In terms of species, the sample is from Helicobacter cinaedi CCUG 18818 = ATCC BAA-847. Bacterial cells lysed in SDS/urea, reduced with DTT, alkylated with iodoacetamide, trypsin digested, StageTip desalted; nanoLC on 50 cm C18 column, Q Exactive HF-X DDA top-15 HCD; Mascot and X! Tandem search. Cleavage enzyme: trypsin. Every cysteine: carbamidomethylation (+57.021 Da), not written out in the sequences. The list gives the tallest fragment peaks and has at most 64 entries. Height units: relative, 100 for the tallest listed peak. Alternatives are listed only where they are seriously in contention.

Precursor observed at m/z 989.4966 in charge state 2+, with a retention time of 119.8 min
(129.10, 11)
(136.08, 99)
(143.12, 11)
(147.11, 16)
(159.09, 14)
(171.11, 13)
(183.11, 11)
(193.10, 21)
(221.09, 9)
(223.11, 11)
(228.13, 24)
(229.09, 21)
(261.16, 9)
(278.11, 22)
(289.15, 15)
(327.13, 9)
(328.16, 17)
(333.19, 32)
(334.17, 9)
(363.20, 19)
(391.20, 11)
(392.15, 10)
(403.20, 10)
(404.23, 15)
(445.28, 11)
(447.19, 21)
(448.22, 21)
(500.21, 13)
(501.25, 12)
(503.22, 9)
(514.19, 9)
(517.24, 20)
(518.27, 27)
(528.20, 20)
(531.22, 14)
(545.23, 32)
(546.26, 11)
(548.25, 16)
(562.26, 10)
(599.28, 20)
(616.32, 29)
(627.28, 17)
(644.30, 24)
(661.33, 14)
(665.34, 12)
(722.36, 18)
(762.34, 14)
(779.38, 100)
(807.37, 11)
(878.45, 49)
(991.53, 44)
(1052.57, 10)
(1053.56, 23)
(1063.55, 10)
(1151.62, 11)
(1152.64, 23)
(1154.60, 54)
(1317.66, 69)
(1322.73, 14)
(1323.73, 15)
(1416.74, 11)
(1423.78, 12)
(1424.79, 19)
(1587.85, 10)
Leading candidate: LGYNNVYYLVGGFNAWK, probability 0.99
Modifications: none
Chemical formula: C96H132N22O24
Order not fixed by the main ion series: L1-G2
Peak labels:
(129.10, 11) <y1-H2O>
(136.08, 99) <imm Y>
(143.12, 11) <a2>
(147.11, 16) <y1>
(159.09, 14) <imm W>
(171.11, 13) <b2>
(183.11, 11) <n/a>
(193.10, 21) <internal GY-CO>
(221.09, 9) <internal GY>
(223.11, 11) <n/a>
(228.13, 24) <n/a>
(229.09, 21) <internal NN>
(261.16, 9) <n/a>
(278.11, 22) <internal YN>
(289.15, 15) <n/a>
(327.13, 9) <internal YY>
(328.16, 17) <internal NNV>
(333.19, 32) <y2>
(334.17, 9) <b3>
(363.20, 19) <n/a>
(391.20, 11) <n/a>
(392.15, 10) <n/a>
(403.20, 10) <n/a>
(404.23, 15) <y3>
(445.28, 11) <n/a>
(447.19, 21) <n/a>
(448.22, 21) <b4>
(500.21, 13) <n/a>
(501.25, 12) <y4-NH3>
(503.22, 9) <n/a>
(514.19, 9) <n/a>
(517.24, 20) <n/a>
(518.27, 27) <y4>
(528.20, 20) <n/a>
(531.22, 14) <n/a>
(545.23, 32) <b5-NH3>
(546.26, 11) <n/a>
(548.25, 16) <n/a>
(562.26, 10) <b5>
(599.28, 20) <n/a>
(616.32, 29) <n/a>
(627.28, 17) <n/a>
(644.30, 24) <b6-NH3>
(661.33, 14) <b6>
(665.34, 12) <y5>
(722.36, 18) <y6>
(762.34, 14) <n/a>
(779.38, 100) <y7>
(807.37, 11) <b7-NH3>
(878.45, 49) <y8>
(991.53, 44) <y9>
(1052.57, 10) <n/a>
(1053.56, 23) <n/a>
(1063.55, 10) <n/a>
(1151.62, 11) <n/a>
(1152.64, 23) <n/a>
(1154.60, 54) <y10>
(1317.66, 69) <y11>
(1322.73, 14) <n/a>
(1323.73, 15) <n/a>
(1416.74, 11) <y12>
(1423.78, 12) <n/a>
(1424.79, 19) <n/a>
(1587.85, 10) <n/a>